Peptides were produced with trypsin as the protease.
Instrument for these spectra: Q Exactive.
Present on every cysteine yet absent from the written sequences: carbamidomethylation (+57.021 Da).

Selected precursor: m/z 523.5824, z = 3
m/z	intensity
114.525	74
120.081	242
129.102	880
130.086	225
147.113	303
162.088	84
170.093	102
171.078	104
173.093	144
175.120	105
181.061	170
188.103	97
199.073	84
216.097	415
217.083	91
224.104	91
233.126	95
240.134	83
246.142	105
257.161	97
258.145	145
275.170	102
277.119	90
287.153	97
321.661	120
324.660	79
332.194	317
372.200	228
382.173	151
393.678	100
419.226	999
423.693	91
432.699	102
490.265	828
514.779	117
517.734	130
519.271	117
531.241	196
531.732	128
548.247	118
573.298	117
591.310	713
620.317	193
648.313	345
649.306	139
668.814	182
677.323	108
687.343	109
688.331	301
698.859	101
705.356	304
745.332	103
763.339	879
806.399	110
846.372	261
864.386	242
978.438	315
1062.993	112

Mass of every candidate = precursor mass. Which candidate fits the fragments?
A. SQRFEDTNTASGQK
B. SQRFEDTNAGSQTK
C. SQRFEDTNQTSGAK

A. Matches among the b and y ions: 19 for A, 15 for B and 16 for C.

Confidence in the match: almost certain
Fragment assignments:
147.113: y1
275.170: y2
332.194: y3
419.226: y4
490.265: y5
591.310: y6
705.356: y7
806.399: y8
677.323: y12 2+
216.097: b2
372.200: b3
519.271: b4
648.313: b5
324.660: b5 2+
763.339: b6
382.173: b6 2+
864.386: b7
432.699: b7 2+
978.438: b8
129.102: y1-H2O
130.086: y1-NH3
257.161: y2-H2O
258.145: y2-NH3
573.298: y6-H2O
287.153: y6-H2O 2+
687.343: y7-H2O
688.331: y7-NH3
668.814: y12-NH3 2+
199.073: b2-NH3
745.332: b6-H2O
846.372: b7-H2O
423.693: b7-H2O 2+
531.241: b9-H2O 2+
531.732: b9-NH3 2+
188.103: a2
620.317: a5
173.093: int(TA)
217.083: int(DT)
277.119: int(FE)
548.247: int(RFED)
120.081: imm F